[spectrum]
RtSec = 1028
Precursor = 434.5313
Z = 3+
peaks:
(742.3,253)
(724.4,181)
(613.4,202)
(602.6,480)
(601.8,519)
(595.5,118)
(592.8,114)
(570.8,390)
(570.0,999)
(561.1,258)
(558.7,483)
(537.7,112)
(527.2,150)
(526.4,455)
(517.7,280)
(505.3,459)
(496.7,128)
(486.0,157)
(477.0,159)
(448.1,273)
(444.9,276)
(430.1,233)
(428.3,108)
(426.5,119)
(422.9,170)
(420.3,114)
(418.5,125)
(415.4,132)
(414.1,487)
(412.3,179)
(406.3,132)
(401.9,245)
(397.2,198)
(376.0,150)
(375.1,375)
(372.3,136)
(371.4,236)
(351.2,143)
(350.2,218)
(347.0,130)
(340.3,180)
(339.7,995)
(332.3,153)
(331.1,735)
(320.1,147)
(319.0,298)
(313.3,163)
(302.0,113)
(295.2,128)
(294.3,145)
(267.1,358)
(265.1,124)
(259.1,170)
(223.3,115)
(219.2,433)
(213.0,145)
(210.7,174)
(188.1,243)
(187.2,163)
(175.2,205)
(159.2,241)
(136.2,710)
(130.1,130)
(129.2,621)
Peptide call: VSYEM[+15.9949]ETDRR
Conf.: 99%
Modified residues: oxidation on M5; Theoretical neutral mass: 1300.5718 Da; Precursor mass error: +0.2 ppm; Intensity explained: 21%; From protein: Cold-shock protein (cspE, A0A1S1P5F5); Residues: 48-57; Taxon: Methylorubrum extorquens; Precursor neutral mass: 1300.572 Da; Residues the ladder does not order: M5-D8
Fragment assignments:
y2 331.1
Y immonium 136.2
y9^2 601.8
y8^2 558.7
a2 159.2
b3 350.2
y1 175.2
y6^2 412.3
b2 187.2
y7^2 or b8-18^2 477.0

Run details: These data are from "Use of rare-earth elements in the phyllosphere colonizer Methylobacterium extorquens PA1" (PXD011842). Organism of origin: Methylorubrum extorquens PA1. Recorded for this sample: strain: PA1; material: bacterial cells. Digest: trypsin. Instrument = Orbitrap Fusion; fragmentation = HCD. The fragment scans are low resolution (about ±0.5 m/z).